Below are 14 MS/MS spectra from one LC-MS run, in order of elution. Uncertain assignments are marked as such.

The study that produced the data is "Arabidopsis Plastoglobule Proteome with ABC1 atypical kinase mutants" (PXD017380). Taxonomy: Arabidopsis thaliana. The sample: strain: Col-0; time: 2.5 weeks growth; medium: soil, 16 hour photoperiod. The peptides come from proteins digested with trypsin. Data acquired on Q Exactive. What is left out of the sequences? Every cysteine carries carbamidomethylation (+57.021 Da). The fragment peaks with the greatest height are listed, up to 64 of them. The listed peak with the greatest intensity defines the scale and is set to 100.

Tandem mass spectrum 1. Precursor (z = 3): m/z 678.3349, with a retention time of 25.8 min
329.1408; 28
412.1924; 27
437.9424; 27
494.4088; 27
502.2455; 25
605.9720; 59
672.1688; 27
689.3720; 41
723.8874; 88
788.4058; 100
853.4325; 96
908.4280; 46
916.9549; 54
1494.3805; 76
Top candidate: AEQEESERINSATVAAAEK
Confidence in the match: 90%
Alternatives: none in contention
Modifications: none; Theoretical neutral mass: 2031.9709 Da; Neutral mass: 2031.983 Da
Ion assignments:
- y7+, 689.37
- y14++, 723.89
- y15++, 788.41
- y17++, 916.95
- b3+, 329.14
- y17-NH3++, 908.43

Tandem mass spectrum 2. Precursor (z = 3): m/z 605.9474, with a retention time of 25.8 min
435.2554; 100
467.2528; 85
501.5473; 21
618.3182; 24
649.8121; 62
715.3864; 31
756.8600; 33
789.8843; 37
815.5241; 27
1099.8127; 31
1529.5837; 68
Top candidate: SSEDVYSDPGSTM[Oxidation]LRR
Confidence in the match: 60%
Alternatives: none in contention
Neutral mass: 1814.820 Da
Ion assignments:
- y8++, 467.25
- y11++, 649.81
- y13++, 756.86

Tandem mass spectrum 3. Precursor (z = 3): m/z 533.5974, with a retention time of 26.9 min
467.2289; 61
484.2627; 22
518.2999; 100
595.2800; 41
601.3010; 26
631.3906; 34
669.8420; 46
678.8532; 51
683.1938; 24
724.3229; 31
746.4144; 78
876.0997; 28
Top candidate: HSLEQEEDIGNISK
Confidence in the match: 90%
Alternatives: none in contention
Modifications: none; Theoretical neutral mass: 1597.7584 Da; Neutral mass: 1597.770 Da
Ion assignments:
- y5+, 518.30
- y6+, 631.39
- y7+, 746.41
- b4+, 467.23
- b5+, 595.28
- b6+, 724.32
- y12-H2O++, 678.85

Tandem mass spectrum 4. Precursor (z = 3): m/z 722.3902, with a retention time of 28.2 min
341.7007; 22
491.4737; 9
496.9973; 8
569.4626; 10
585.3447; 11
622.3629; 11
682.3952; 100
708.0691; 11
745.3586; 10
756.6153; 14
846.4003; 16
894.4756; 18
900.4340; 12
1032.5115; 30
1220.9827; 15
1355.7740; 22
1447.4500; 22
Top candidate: ATEELKLKQETPDPPEALR
Confidence in the match: 60%
Alternatives: none in contention
Neutral mass: 2164.149 Da
Ion assignments:
- y5+, 585.34
- y6+, 682.40
- y6++, 341.70
- y8+, 894.48

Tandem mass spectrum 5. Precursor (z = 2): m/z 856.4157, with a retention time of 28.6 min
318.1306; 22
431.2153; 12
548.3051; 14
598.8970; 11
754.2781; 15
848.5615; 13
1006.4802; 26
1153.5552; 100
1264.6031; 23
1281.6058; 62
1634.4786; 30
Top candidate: TSELQFNNTETNSVK
Confidence in the match: 90%
Alternatives: none in contention
Modifications: none; Theoretical neutral mass: 1710.8061 Da; Neutral mass: 1710.817 Da
Ion assignments:
- y5+, 548.31
- y9+, 1006.48
- y10+, 1153.56
- y11+, 1281.61
- b3+, 318.13
- b4+, 431.22

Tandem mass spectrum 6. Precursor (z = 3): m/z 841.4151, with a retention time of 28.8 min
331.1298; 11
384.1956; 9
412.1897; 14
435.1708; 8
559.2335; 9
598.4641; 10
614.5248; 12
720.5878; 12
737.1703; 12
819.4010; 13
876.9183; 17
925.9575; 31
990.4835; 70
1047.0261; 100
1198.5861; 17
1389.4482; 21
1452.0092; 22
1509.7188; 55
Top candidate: GADSVLEVNKADYDACNTKNPIK
Confidence in the match: 90%
Alternatives: none in contention
Modifications: only the fixed ones; Theoretical neutral mass: 2521.2119 Da; Neutral mass: 2521.223 Da
Ion assignments:
- y13+, 1509.72
- y14++, 819.40
- y16++, 925.96
- y17++, 990.48
- y18++, 1047.03
- b4+, 331.13
- b5-H2O+, 412.19

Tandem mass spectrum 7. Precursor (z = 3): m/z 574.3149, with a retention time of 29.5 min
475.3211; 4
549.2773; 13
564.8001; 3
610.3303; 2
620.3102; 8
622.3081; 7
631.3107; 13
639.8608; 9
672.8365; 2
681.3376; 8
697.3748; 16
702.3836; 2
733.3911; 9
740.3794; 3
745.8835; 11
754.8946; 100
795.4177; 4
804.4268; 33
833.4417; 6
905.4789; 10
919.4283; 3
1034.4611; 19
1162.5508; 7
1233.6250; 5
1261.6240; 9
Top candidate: LVDDASRFLNDKVTK
Confidence in the match: 90%
Alternatives: none in contention
Modifications: none; Theoretical neutral mass: 1719.9155 Da; Neutral mass: 1719.923 Da
Ion assignments:
- y4+, 475.32
- y11++, 639.86
- y12++, 697.37
- y13++, 754.89
- y14++, 804.43
- y13-H2O++, 745.88
- y14-H2O++, 795.42

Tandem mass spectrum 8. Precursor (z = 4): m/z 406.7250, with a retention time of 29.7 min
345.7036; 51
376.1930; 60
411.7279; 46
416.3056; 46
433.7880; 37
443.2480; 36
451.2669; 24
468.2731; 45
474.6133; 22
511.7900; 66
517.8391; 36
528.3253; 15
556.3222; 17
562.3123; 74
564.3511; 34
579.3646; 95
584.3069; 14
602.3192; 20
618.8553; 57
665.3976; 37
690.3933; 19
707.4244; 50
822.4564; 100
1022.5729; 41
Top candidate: SDGKLTSLDQYIKR
Confidence in the match: 99%
Alternatives: none in contention
Modifications: none; Theoretical neutral mass: 1622.8628 Da; Neutral mass: 1622.871 Da
Ion assignments:
- y3+, 416.31
- y4+, 579.36
- y5+, 707.42
- y6+, 822.46
- y6++, 411.73
- y7++, 468.27
- y8+, 1022.57
- y8++, 511.79
- y9++, 562.31
- y10++, 618.86
- y12+++, 474.61
- b6+, 602.32
- y5-NH3+, 690.39
- y5-NH3++, 345.70
- b6-H2O+, 584.31

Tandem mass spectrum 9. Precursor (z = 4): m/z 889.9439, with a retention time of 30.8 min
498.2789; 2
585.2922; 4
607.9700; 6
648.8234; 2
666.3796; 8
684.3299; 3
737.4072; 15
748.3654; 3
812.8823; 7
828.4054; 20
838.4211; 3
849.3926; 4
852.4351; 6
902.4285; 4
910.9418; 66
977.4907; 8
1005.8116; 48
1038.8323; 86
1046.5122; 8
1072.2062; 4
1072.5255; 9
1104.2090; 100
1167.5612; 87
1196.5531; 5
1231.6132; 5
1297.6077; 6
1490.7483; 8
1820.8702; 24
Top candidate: VFPVVSSDYTKPTESVPVQEASYGHDAPAHSVR
Confidence in the match: 90%
Alternatives: none in contention
Modifications: none; Theoretical neutral mass: 3555.7270 Da; Neutral mass: 3555.746 Da
Ion assignments:
- y4+, 498.28
- y7+, 737.41
- y8+, 852.44
- y10+, 1046.51
- y13++, 684.33
- y15++, 812.88
- y17+, 1820.87
- y17++, 910.94
- y22++, 1167.56
- y23++, 1231.61
- y28+++, 1005.81
- y29+++, 1038.83
- y31+++, 1104.21
- y31++++, 828.41
- PVVSSD internal, 585.29

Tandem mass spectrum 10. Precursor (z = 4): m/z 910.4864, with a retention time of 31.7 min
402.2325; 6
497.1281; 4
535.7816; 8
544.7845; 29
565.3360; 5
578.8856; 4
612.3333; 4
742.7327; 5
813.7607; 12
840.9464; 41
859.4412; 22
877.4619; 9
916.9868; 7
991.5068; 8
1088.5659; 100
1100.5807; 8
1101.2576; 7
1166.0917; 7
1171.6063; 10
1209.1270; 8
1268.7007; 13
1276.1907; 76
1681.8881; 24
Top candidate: NVKPRPLSPYASYEDLKPPTSPIPNSTTSVSPAK
Confidence in the match: 60%
Alternatives: none in contention
Neutral mass: 3637.916 Da
Ion assignments:
- y4+, 402.23
- y9+, 877.46
- y10+, 991.51
- y11+, 1088.57
- y11++, 544.78
- y17++, 840.95
- b15++, 859.44
- b23++, 1276.19
- y11-H2O++, 535.78

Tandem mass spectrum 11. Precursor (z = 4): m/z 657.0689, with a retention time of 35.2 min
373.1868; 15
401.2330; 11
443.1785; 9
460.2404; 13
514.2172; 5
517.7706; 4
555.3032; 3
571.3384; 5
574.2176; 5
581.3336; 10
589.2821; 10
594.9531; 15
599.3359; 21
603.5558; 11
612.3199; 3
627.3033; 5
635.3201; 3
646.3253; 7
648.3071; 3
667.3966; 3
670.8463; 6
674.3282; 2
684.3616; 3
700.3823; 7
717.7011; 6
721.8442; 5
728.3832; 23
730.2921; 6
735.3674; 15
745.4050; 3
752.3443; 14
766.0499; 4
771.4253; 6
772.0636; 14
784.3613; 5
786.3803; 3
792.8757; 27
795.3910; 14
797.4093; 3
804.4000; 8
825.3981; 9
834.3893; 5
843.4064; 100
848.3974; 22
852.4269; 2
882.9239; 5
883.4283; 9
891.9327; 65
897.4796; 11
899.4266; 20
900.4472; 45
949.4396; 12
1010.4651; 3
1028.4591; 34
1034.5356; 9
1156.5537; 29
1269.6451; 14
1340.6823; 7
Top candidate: IRMPTEDPTDEALKEFYESPEK
Confidence in the match: 99%
Alternatives: none in contention
Modifications: none; Theoretical neutral mass: 2624.2316 Da; Neutral mass: 2624.246 Da
Ion assignments:
- y4+, 460.24
- y5+, 589.28
- y6+, 752.34
- y7+, 899.43
- y8+, 1028.46
- y9+, 1156.55
- y10+, 1269.65
- y10++, 635.32
- y11+, 1340.68
- y11++, 670.85
- y12++, 735.37
- y13++, 792.88
- y15++, 891.93
- y15+++, 594.95
- y16++, 949.44
- b3+, 401.23
- b5+, 599.34
- b6+, 728.38
- b7+, 843.41
- y8-H2O+, 1010.47
- y13-NH3++, 784.36
- y14-H2O++, 834.39
- y15-H2O++, 882.92
- y15-NH3++, 883.43
- b5-H2O+, 581.33
- b7-H2O+, 825.40
- a5+, 571.34
- a6+, 700.38
- PTED internal, 443.18
- PTDEA internal, 514.22
- PTDEAL internal, 627.30

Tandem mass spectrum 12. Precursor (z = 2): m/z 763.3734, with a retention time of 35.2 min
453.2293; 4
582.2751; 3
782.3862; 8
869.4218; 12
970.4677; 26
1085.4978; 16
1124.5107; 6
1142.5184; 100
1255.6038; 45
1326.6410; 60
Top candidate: AQALGDTSSLEFMR
Confidence in the match: 99%
Alternatives: none in contention
Modifications: none; Theoretical neutral mass: 1524.7242 Da; Neutral mass: 1524.732 Da
Ion assignments:
- y3+, 453.23
- y4+, 582.28
- y6+, 782.39
- y7+, 869.42
- y8+, 970.47
- y9+, 1085.50
- y10+, 1142.52
- y11+, 1255.60
- y12+, 1326.64
- y10-H2O+, 1124.51

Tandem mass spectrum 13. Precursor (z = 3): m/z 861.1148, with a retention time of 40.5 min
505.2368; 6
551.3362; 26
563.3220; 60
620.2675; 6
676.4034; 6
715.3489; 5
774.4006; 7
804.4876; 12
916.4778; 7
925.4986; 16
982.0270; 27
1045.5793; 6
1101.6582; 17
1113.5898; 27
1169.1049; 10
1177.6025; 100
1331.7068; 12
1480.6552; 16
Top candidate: NIEDFLENFKDDPTVKIPGVYK
Confidence in the match: 90%
Alternatives: none in contention
Modifications: none; Theoretical neutral mass: 2580.3112 Da; Neutral mass: 2580.323 Da
Ion assignments:
- y5+, 563.32
- y6+, 676.40
- y7+, 804.49
- y10+, 1101.66
- y10++, 551.34
- y12+, 1331.71
- y16++, 925.50
- y17++, 982.03
- y20++, 1177.60
- b12+, 1480.66
- y16-H2O++, 916.48
- y20-NH3++, 1169.10
- NFKD internal, 505.24

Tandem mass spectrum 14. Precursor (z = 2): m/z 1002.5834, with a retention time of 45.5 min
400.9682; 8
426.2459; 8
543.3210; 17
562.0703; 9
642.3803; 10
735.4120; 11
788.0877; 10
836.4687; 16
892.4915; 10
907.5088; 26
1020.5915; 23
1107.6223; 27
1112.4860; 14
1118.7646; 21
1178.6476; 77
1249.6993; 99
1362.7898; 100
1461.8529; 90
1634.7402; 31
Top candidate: LATSAVVLAASLATGYGLGLR
Confidence in the match: 90%
Alternatives: none in contention
Modifications: none; Theoretical neutral mass: 2003.1415 Da; Neutral mass: 2003.152 Da
Ion assignments:
- y7+, 735.41
- y8+, 836.47
- y9+, 907.51
- y10+, 1020.59
- y11+, 1107.62
- y12+, 1178.65
- y13+, 1249.70
- y14+, 1362.79
- y15+, 1461.85
- b6+, 543.32
- b7+, 642.38
- b5-H2O+, 426.25